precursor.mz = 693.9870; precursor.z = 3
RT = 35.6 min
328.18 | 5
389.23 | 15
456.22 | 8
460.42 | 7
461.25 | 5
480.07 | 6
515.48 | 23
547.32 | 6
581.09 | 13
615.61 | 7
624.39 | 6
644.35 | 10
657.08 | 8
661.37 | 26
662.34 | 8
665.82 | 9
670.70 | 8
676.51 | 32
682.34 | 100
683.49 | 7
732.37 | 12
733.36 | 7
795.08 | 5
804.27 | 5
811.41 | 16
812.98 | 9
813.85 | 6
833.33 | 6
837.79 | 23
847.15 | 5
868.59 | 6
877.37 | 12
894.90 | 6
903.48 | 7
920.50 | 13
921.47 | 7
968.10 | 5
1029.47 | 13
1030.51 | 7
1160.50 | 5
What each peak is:
389.23 y3
460.42 y4
547.32 y5
661.37 y6
732.37 y7
833.33 y8
920.50 y9
812.98 y16^2+
877.37 y17^2+
328.18 b4
456.22 b5
644.35 b7
1029.47 b11
515.48 b11^2+
1160.50 b12
581.09 b12^2+
624.39 b13^2+
665.82 b14-18^2+
662.34 y6 isotope
733.36 y7 isotope
921.47 y9 isotope
1030.51 b11 isotope
Peptide: ANAAQSTADQAMSTANSANQK (confident)
Elemental formula: C80H134N28O35S
Monoisotopic mass: 2078.9287 Da
Error: +5.0 ppm
Cleavages seen: 11 of 20
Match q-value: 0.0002
Protein's organism: Acidithiobacillus caldus
Measured neutral mass: 2078.939 Da

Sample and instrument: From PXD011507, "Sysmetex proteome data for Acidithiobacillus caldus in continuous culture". The sample comes from Acidithiobacillus caldus. Recorded for this sample: strain: DSM 8584; genome: GCF_000175575.2; setting: axenic continuous culture, 38 °C; medium: Mackintosh basal salt medium with 5 mM potassium tetrathionate, pH 2.0. Digest: trypsin. Run on LTQ Orbitrap Elite, fragmented with CID. The fragment scans are low resolution (about ±0.5 m/z).